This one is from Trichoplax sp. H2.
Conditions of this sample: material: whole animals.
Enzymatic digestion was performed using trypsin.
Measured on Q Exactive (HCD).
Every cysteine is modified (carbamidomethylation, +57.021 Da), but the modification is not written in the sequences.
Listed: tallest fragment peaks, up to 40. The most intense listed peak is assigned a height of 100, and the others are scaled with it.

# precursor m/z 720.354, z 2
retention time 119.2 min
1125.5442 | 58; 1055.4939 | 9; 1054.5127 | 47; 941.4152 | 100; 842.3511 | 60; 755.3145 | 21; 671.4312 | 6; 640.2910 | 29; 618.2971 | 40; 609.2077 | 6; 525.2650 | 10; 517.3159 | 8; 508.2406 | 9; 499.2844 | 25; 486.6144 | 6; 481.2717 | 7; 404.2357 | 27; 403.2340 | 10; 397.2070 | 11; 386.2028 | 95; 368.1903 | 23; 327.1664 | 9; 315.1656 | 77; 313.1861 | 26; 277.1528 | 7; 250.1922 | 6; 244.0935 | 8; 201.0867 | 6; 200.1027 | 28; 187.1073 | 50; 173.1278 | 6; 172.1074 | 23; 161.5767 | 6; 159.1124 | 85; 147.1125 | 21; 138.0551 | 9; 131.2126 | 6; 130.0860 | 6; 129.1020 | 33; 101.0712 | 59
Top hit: SVQAIVSDDQYSK
Chance of being right: 99%
Modified residues: none; Formula: C61H98N16O24; Monoisotopic mass: 1438.6940 Da; Matched intensity: 84%; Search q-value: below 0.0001
Peak annotations:
147.1125 y1
397.2070 y3
525.2650 y4
640.2910 y5
755.3145 y6
842.3511 y7
941.4152 y8
1125.5442 y10
187.1073 b2
315.1656 b3
386.2028 b4
499.2844 b5
129.1020 y1-18
130.0860 y1-17
508.2406 y4-17
618.2971 y11-18^2
368.1903 b4-18
481.2717 b5-18
159.1124 a2
172.1074 int(QA-28)
200.1027 int(QA)
244.0935 int(DQ)
313.1861 int(QAI)
101.0712 Imm-Q